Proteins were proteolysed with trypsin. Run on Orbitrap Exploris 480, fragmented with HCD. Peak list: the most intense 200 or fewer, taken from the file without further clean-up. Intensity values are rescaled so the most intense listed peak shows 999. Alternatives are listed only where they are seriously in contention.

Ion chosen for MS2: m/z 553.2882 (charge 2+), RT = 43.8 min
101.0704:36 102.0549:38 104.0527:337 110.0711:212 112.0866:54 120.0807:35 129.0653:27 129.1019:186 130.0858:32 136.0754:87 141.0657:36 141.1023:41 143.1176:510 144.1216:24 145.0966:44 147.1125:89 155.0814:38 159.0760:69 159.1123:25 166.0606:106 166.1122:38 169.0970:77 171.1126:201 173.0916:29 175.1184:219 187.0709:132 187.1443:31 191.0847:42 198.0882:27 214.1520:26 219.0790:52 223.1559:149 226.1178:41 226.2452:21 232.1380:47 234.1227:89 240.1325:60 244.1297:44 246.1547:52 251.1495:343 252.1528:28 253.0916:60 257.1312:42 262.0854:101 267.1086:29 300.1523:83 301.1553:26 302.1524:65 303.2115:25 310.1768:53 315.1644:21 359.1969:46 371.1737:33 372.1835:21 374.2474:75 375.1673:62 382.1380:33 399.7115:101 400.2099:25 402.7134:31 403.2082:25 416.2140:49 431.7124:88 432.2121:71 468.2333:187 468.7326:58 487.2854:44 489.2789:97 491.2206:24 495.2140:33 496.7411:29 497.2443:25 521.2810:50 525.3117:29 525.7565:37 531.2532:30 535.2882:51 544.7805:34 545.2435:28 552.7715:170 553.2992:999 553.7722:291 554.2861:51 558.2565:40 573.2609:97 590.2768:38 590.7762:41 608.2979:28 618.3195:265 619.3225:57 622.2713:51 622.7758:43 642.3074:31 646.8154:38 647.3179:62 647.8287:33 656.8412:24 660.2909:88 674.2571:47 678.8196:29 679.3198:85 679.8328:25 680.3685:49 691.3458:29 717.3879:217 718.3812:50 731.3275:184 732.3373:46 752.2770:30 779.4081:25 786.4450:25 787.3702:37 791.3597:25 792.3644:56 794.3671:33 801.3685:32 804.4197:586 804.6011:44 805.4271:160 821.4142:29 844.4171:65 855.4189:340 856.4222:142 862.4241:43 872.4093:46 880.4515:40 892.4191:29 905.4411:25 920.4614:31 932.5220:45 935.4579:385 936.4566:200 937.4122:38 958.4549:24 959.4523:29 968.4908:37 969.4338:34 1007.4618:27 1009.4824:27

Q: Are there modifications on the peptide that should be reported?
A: No, none to report.

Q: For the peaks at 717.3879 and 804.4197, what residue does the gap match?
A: The match is serine (S): gap 87.0318, residue mass 87.0320.

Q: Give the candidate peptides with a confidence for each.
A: GIMSVEDAKR
How sure: 99%

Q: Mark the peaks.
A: 175.1184 -> y1, 303.2115 -> y2, 374.2474 -> y3, 489.2789 -> y4, 618.3195 -> y5, 717.3879 -> y6, 359.1969 -> y6(2+), 804.4197 -> y7, 402.7134 -> y7(2+), 935.4579 -> y8, 468.2333 -> y8(2+), 171.1126 -> b2, 302.1524 -> b3, 371.1737 -> b4-H2O, 143.1176 -> a2, 315.1644 -> int DAK, 102.0549 -> imm(E), 104.0527 -> imm(M), 112.0866 -> imm(R-NH3), 144.1216 -> a2 isotope, 468.7326 -> y8(2+) isotope, 619.3225 -> y5 isotope, 805.4271 -> y7 isotope, 936.4566 -> y8 isotope

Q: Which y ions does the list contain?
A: y1, y2, y3, y4, y5, y6, y7 and y8.

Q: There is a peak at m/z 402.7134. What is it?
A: The ion y7(2+) accounts for m/z 402.7134: the last 7 residues (SVEDAKR), charge 2+.

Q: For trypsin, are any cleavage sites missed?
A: 1, after K9.